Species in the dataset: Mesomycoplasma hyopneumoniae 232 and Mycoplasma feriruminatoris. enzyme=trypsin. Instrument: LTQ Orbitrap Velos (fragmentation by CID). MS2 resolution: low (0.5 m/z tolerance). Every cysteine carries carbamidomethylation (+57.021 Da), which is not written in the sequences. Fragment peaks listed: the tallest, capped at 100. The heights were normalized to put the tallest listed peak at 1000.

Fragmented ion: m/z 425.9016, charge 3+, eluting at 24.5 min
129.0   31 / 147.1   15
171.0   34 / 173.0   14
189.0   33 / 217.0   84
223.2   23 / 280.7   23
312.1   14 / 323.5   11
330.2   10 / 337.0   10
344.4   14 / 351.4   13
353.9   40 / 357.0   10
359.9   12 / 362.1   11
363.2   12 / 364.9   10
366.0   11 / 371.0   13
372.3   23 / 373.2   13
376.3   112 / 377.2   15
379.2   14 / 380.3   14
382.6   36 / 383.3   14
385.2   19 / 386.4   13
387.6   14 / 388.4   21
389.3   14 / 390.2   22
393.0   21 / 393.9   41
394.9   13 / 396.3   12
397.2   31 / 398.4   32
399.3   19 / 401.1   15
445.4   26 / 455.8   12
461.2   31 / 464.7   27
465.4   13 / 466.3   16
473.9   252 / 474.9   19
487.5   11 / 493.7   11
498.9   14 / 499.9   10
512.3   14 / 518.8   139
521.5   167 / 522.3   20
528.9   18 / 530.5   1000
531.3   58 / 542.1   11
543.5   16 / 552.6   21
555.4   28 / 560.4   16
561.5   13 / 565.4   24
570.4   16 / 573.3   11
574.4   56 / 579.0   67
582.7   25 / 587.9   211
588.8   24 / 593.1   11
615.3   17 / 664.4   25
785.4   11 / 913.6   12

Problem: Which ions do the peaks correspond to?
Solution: {"388.4": "y3 +IKK", "445.4": "y4 +G", "223.2": "y4++", "280.7": "y5++ +D", "473.9": "y8++ +TRE", "530.5": "y9++ +L", "587.9": "y10++ +D", "217.0": "b2 +TD", "565.4": "b10++", "521.5": "y9-H2O++", "189.0": "a2"}

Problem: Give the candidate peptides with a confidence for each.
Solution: TDLTREDGIKK
Confidence in the match: 0.99

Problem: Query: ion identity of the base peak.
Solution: That peak, m/z 530.5, is y9++: the last 9 residues (LTREDGIKK), charge 2+.